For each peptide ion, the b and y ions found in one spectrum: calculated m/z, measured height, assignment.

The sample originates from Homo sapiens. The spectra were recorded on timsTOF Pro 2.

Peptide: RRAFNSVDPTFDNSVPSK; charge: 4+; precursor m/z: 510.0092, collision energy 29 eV
331.198	30	y3
416.233	34	b7++
473.746	100	b8++
517.298	36	y5
522.273	55	b9++
572.797	53	b10++
631.341	28	y6
703.844	48	b12++
732.390	40	b6
746.368	39	y7
831.458	27	b7
893.436	33	y8

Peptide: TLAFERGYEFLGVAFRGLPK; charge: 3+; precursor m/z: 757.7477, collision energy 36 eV
215.139	29	b2
244.166	62	y2
414.271	26	y4
472.787	41	y9++
529.329	37	y10++
534.261	51	b9++
562.287	22	b5
664.338	57	b11++
692.848	54	b12++
717.441	28	y6
777.427	38	y14++
788.478	42	y7
887.546	37	y8
919.999	10	y16++
938.473	35	b8
944.568	36	y9
957.997	52	b17++
993.533	43	y17++
1014.539	100	b18++
1029.052	44	y18++
1057.652	48	y10
1067.516	48	b9
1214.584	36	b10
1327.668	16	b11
1384.690	26	b12

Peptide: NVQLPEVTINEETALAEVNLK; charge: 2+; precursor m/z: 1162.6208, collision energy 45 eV
342.177	97	b3
374.240	100	y3
455.261	88	b4
473.308	61	y4
602.351	73	y5
681.357	52	b6
780.425	66	b7
958.557	89	y9
994.557	79	b9
1538.770	30	b14

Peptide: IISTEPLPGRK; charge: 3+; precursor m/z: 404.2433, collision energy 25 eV
314.207	39	b3
360.235	53	y3
449.261	74	y8++
457.288	100	y4
492.777	55	y9++
544.298	23	b5
570.372	46	y5
667.425	95	y6
796.468	42	y7
908.509	24	b9
984.547	56	y9

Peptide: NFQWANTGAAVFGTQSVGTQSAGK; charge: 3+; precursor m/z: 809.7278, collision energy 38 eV
204.134	50	y2
275.171	50	y3
362.203	47	y4
390.177	36	b3
490.262	51	y5
532.273	29	y11++
560.783	55	y12++
576.257	46	b4
591.310	47	y6
634.318	55	y13++
647.294	50	b5
648.331	89	y7
747.400	51	y8
761.337	37	b6
834.432	100	y9
862.384	41	b7
919.406	22	b8
962.490	64	y10
990.443	71	b9
1019.503	70	y21++
1061.480	43	b10
1063.538	68	y11
1083.532	31	y22++
1120.559	57	y12
1160.548	37	b11
1267.628	23	y13
1307.617	14	b12
1366.696	20	y14

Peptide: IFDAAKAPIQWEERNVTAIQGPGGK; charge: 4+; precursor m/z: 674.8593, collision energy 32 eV
261.156	34	y3
261.160	32	b2
358.208	19	y4
376.187	21	b3
407.727	41	b8++
415.230	15	y5
518.261	23	b5
543.289	37	y6
656.373	100	y7
663.860	24	y13++
717.393	32	b7
727.410	22	y8
728.381	28	y14++
814.446	28	b8
821.421	52	y15++
828.457	14	y9
885.450	35	y16++
885.452	24	b15++
927.526	14	y10
927.530	18	b9
985.510	35	b17++
990.518	27	y18++
1021.029	26	b18++
1026.037	41	y19++
1055.588	13	b10
1090.085	34	y20++
1125.603	25	y21++

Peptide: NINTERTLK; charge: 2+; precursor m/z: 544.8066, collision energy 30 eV
342.177	46	b3
517.346	69	y4
646.388	58	y5
728.369	46	b6
747.436	36	y6
829.416	43	b7
861.479	100	y7
942.500	53	b8

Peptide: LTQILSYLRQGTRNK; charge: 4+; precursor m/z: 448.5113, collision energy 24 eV
343.198	57	b3
486.789	75	y8++
568.320	90	y9++
611.836	85	y10++
668.378	91	y11++
724.920	100	y12++

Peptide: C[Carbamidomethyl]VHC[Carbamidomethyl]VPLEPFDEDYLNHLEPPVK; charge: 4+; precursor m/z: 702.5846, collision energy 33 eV
377.162	90	b6++
440.287	34	y4
467.261	80	y8++
557.196	59	b4
656.264	54	b5
662.848	27	y11++
682.413	71	y6
784.883	73	y13++
819.472	8	y7
858.417	77	y14++
866.401	62	b7
906.944	100	y15++
933.515	51	y8
971.465	96	y16++
995.444	40	b8
1046.599	30	y9
1324.690	33	y11

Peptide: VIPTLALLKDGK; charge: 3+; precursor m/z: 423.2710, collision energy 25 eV
528.327	100	y10++
560.340	61	y5
561.350	52	b11++
673.424	79	y6
744.461	77	y7
857.545	40	y8

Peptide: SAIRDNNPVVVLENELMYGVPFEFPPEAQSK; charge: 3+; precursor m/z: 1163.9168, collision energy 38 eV
583.320	80	b11++
638.814	55	y11++
659.336	49	y6
688.348	72	y12++
716.859	54	y13++
756.389	100	y7
863.911	72	y15++
882.468	78	b16++
903.457	83	y8
947.988	15	b17++
967.496	39	b9
1029.520	49	b18++
1032.500	16	y9
1058.031	43	b19++
1066.564	45	b10
1107.565	78	b20++
1163.059	71	y20++
1229.625	47	b22++
1276.621	37	y11
1278.716	36	b12
1294.147	20	b23++
1367.681	32	b24++
1375.689	22	y12
1432.711	59	y13

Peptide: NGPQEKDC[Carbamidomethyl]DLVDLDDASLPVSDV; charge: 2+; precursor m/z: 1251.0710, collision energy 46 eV
516.266	81	y5
526.226	91	b5
629.350	69	y6
787.420	100	y8
1245.584	61	y12
1256.558	97	b11

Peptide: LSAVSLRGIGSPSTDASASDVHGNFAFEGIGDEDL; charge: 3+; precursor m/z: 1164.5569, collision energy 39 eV
491.198	62	y4
548.220	75	y5
571.345	80	b6
661.304	79	y6
718.325	45	y7
756.904	56	b16++
800.420	81	b17++
847.368	53	y8
897.552	53	b9
911.400	66	y17++
954.573	31	b10
994.436	53	y9
1041.605	37	b11
1055.032	66	b22++
1065.474	36	y10
1083.543	71	b23++
1212.542	38	y11
1214.099	73	b25++
1225.690	28	b13
1249.617	100	b26++
1298.060	46	y26++
1323.151	50	b27++
1383.112	28	y28++
1387.673	52	b28++
1441.765	27	b15
1472.725	69	b30++
1501.236	46	b31++
1558.750	60	b32++
1561.221	75	y31++